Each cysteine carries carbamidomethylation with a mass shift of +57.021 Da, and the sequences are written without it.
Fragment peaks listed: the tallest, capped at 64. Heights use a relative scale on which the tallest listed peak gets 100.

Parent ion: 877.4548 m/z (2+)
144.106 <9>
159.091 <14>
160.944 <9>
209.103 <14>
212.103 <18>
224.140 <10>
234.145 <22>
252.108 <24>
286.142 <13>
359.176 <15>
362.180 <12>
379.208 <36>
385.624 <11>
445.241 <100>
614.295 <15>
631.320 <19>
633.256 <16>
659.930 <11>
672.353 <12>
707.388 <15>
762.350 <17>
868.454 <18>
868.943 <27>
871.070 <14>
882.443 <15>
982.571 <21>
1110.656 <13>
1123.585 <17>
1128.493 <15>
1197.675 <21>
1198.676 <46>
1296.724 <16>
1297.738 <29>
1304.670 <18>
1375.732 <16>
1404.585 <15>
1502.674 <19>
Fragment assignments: 234.145 is y2 +SK; 445.241 is y4 +PN; 631.320 is y5 +W; 762.350 is y6 +M; 1304.670 is y12; 379.208 is b3 +QLH; 707.388 is b7; 1123.585 is b11; 614.295 is y5-NH3; 224.140 is b2-H2O; 362.180 is b3-NH3; 868.454 is precursor-H2O²⁺; 868.943 is precursor-NH3²⁺; 209.103 is HA internal; 212.103 is PN internal; 159.091 is imm(W)
Match: QLHAGSLVSVMWPNSK (90%)
Monoisotopic mass: 1752.8981 Da
Explained intensity: 51%
Bonds covered: 7 of 15
Source protein: Mitofusin-2 (MFN2, O95140)
Residues: 172-187
Species: Homo sapiens
Order not shown by the fragments: Q1-H3, G5-L7, V8-V10, P13-N14, S15-K16

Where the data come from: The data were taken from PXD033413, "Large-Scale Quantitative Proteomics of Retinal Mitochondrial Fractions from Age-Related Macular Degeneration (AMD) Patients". Biological source: Homo sapiens. Sample details: material: retinal pigment epithelium, organelle-enriched fraction; clinical group: no AMD (Minnesota Grading System stage 1). The digestion used trypsin. The instrument in this experiment was Orbitrap Fusion Lumos.